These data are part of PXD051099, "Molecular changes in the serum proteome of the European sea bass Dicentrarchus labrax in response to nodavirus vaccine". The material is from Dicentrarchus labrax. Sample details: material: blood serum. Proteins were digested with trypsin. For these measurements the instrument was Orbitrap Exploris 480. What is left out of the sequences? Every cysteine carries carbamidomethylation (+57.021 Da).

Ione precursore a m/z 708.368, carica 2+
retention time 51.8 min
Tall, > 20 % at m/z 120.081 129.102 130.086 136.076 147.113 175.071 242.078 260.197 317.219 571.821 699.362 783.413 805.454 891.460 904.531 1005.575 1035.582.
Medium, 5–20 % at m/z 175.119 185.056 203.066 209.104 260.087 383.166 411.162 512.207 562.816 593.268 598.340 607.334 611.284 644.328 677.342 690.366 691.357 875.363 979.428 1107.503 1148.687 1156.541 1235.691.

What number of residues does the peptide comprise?
Residues: 13.

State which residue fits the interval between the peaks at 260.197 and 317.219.
The two peaks differ by 57.022; this matches glycine (G), residue mass 57.021.

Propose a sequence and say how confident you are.
SDAHTVFQNVGLK [near certain, 99%]

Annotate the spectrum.
mz,ion
120.081,immonium F
129.102,y1-H2O
130.086,y1-NH3
147.113,y1
175.071,a2
185.056,b2-H2O
203.066,b2
209.104,internal-AH
260.197,y2
317.219,y3
383.166,a4
411.162,b4
512.207,b5
562.816,y10-H2O++
571.821,y10++
593.268,b6-H2O
598.340,y11-H2O++
607.334,y11++
611.284,b6
699.362,prec-H2O++
805.454,y7
904.531,y8
1005.575,y9
1156.541,b11

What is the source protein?
Alpha-2-macroglobulin (LOC127362165, A0A8P4G730), residues 670 to 682.

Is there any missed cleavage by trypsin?
Count: 0.

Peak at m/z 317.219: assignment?
m/z 317.219 is identified as y3, representing the last 3 residues (GLK), charge 1+.